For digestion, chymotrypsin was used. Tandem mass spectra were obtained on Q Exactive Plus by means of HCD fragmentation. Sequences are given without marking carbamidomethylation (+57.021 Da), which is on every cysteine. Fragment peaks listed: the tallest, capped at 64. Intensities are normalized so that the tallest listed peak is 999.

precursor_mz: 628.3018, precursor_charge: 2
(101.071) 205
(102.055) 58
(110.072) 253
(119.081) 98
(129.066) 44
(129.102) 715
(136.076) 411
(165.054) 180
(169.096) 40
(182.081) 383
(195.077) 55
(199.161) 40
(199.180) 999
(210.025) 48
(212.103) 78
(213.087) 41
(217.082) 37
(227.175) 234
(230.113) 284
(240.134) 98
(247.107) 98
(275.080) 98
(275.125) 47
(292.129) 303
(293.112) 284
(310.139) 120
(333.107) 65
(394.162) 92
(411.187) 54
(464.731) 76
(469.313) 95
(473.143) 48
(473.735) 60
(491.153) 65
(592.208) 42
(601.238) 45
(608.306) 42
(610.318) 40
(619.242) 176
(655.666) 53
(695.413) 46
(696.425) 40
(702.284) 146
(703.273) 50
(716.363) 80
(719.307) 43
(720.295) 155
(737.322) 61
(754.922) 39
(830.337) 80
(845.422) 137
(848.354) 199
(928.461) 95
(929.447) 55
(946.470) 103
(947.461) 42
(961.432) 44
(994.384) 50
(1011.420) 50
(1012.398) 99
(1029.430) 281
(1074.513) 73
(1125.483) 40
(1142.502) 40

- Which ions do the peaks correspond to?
  182.081 y1+ +Y; 310.139 y2+ +Q; 411.187 y3+ +T; 1029.430 y8+; 1142.502 y9+ +I; 227.175 b2+ +LI; 469.313 b4+ +KN; 845.422 b7+ +CSE; 946.470 b8+ +T; 473.735 b8++; 1074.513 b9+ +Q; 292.129 y2-H2O+; 293.112 y2-NH3+; 394.162 y3-NH3+; 1011.420 y8-H2O+; 1012.398 y8-NH3+; 1125.483 y9-NH3+; 928.461 b8-H2O+; 929.447 b8-NH3+; 464.731 b8-H2O++; 199.180 a2+; 212.103 internal TQ-H2O; 217.082 internal SE; 230.113 internal TQ; 275.080 internal NC; 491.153 internal NCSE; 101.071 imm Q; 102.055 imm E; 136.076 imm Y

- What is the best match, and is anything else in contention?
    LIKNCSETQY (99%)

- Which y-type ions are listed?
  y1, y2, y3, y8 and y9.

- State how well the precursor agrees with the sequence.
  Error in ppm: -1.9 (calculated m/z 628.3030).

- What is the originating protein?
  14-3-3 protein gamma (YWHAG, P61981), residues 108 to 117.